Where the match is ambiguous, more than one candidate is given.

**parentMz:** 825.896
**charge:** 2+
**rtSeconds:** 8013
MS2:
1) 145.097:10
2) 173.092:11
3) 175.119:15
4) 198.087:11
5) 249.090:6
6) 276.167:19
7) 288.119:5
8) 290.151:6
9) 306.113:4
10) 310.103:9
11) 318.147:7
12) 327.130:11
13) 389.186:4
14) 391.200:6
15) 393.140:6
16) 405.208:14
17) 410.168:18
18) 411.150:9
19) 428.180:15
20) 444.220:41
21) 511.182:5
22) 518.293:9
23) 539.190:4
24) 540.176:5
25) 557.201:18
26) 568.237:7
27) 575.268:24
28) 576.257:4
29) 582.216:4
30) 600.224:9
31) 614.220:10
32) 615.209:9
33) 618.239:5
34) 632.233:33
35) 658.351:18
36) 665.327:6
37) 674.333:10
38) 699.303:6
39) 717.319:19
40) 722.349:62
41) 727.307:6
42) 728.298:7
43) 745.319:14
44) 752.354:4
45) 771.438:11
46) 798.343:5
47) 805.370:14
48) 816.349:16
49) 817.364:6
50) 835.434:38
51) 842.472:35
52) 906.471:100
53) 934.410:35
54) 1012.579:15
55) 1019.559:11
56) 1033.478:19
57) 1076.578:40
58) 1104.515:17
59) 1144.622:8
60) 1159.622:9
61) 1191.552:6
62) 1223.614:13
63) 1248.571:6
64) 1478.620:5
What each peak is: y1 +R (175.119), y2 +T (276.167), y3 +E (405.208), y4 +I (518.293), y5 +M(+15.99) (665.327), y6 +G (722.349), y7 +L (835.434), y8 +A (906.471), y9 +I (1019.559), y10 +G (1076.578), b6 (632.233), b7 +I (745.319), b8 +A (816.349), y6-CH4SO (658.351), y7-CH4SO (771.438), y8-CH4SO (842.472), y10-CH4SO (1012.579), b5-H2O (557.201), b6-H2O (614.220), b6-NH3 (615.209), b7-H2O (727.307), b7-NH3 (728.298), b8-H2O (798.343), a7 (717.319), int(LGM(+15.99)) (318.147), int(ALGM(+15.99)) (389.186)
Ranked matches: {"ANET(+27.99)MGIALGM(+15.99)IETR": 0.60, "(+27.99)-ANETMGIALGM(+15.99)IETR": 0.10, "another sequence or form": 0.30}
The fragments leave the site open.
Observed mass: 1649.777 Da

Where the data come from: Protein digestion was performed with trypsin. Fragment spectra were generated by HCD and measured on Q Exactive.